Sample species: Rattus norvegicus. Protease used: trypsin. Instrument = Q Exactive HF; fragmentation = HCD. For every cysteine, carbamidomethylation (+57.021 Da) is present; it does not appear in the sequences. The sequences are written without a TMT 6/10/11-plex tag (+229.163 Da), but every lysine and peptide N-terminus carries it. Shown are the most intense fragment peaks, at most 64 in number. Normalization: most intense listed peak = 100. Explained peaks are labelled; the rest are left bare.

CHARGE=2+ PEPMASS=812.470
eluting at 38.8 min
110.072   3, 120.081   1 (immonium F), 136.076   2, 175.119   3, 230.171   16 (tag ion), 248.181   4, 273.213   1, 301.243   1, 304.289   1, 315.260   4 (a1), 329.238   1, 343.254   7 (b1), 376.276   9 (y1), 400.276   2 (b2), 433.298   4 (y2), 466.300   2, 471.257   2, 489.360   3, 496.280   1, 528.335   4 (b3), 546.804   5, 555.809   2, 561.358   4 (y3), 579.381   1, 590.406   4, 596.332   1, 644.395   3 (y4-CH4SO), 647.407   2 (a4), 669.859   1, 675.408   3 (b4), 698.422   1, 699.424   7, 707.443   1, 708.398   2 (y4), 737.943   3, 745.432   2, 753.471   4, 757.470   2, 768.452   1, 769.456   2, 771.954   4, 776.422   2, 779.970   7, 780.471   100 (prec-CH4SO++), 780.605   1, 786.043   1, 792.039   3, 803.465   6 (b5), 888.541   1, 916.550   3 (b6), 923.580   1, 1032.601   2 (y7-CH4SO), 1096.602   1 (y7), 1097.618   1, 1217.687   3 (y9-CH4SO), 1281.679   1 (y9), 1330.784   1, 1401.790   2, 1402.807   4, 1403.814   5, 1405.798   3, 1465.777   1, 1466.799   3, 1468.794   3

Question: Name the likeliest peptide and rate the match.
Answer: IGQFQLM[+15.9949]QGK (high)

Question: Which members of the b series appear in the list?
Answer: b1, b2, b3, b4, b5 and b6.

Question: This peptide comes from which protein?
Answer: Isovaleryl-CoA dehydrogenase, mitochondrial (Ivd, P12007), residues 317 to 326.

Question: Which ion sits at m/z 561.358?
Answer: Peak m/z 561.358 -> y3: the last 3 residues (QGK), charge 1+.